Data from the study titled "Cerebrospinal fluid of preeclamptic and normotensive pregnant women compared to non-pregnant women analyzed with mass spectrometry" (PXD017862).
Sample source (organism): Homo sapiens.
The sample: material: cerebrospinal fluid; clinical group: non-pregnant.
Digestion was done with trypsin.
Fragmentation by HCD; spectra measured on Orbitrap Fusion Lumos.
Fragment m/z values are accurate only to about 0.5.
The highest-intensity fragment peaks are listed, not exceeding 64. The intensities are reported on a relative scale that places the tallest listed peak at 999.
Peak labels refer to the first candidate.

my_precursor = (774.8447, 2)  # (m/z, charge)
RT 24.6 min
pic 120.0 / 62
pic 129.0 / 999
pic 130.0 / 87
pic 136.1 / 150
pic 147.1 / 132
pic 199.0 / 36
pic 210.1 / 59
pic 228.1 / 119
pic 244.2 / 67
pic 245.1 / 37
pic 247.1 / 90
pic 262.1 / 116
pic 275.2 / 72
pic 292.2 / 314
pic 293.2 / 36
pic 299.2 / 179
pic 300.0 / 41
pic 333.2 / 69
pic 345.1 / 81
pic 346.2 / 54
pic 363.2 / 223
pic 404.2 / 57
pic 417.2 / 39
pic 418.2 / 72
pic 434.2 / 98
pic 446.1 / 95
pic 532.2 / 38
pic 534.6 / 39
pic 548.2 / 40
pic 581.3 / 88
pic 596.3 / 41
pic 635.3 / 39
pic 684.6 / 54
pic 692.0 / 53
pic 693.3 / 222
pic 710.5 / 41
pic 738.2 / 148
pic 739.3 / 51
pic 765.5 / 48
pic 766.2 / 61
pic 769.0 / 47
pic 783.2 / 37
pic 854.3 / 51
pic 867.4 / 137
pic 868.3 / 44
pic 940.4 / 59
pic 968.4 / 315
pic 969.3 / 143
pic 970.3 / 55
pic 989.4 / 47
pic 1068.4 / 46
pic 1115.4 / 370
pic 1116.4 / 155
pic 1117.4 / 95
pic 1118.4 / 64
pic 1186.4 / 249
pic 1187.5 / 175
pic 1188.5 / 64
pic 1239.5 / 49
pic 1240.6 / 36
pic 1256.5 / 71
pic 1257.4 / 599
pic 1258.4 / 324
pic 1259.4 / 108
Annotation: immonium F at 120.0, y1-H2O at 129.0, y1 at 147.1, y2 at 262.1, b2-NH3 at 275.2, b2 at 292.2, y3 at 333.2, b3-H2O at 345.1, b3 at 363.2, y4 at 404.2, b4-NH3 at 417.2, b4 at 434.2, y5 at 532.2, b5 at 581.3, y6 at 635.3, y13^2 at 693.3, y7 at 738.2, y7+i at 739.3, y8 at 867.4, y8+i at 868.3, y9 at 968.4, y9+i at 969.3, a9 at 989.4, y10 at 1115.4, y10+i at 1116.4, y11 at 1186.4, y11+i at 1187.5, y12-H2O at 1239.5, y12-H2O+i at 1240.6, y12 at 1257.4, y12+i at 1258.4
Best match: YKAAFTECCQAADK
Estimated probability: 99%
Modifications: none | Elemental formula: C66H101N17O22S2 | Mass error: -0.0 ppm | From protein: Albumin (ALB, P02768) | Residues: 185-198 | Taxon: Homo sapiens | Observed mass: 1547.675 Da | Order not shown by the fragments: none